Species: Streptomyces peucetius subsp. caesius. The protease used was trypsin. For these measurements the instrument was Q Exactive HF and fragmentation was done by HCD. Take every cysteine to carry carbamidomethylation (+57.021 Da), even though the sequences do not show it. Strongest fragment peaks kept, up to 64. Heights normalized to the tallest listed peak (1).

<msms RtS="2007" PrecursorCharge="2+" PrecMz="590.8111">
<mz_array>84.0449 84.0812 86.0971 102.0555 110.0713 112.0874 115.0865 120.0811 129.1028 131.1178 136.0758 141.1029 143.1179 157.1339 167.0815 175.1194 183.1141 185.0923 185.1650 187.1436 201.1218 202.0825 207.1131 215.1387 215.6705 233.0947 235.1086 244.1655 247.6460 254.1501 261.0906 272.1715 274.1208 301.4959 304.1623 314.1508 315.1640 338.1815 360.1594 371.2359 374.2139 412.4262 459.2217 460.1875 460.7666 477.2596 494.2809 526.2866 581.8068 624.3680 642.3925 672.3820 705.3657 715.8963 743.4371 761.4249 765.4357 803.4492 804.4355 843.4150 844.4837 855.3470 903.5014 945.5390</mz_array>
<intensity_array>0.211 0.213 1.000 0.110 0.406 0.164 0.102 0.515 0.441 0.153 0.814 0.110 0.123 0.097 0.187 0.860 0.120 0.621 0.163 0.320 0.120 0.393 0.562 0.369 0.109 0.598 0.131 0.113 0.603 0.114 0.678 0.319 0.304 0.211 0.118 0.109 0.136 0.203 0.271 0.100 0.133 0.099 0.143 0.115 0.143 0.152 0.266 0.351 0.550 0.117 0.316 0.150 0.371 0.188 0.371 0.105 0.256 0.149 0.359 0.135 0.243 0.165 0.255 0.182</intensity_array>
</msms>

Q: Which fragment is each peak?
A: 175.1194 = y1; 338.1815 = y2; 494.2809 = y3; 460.7666 = y7++; 526.2866 = y8++; 261.0906 = b2; 360.1594 = b3; 459.2217 = b4; 477.2596 = y3-NH3; 705.3657 = y5-NH3; 803.4492 = y6-H2O; 804.4355 = y6-NH3; 903.5014 = y7-NH3; 102.0555 = a1; 233.0947 = a2; 581.8068 = prec-H2O++; 84.0449 = imm(E-H2O); 86.0971 = imm(L/I); 112.0874 = imm(R-NH3); 136.0758 = imm(Y)

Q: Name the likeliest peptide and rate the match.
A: EMVVIDRYR (prob. 99%)

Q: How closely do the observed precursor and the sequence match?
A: By calculation the m/z is 590.8108, which means an error of +0.5 ppm.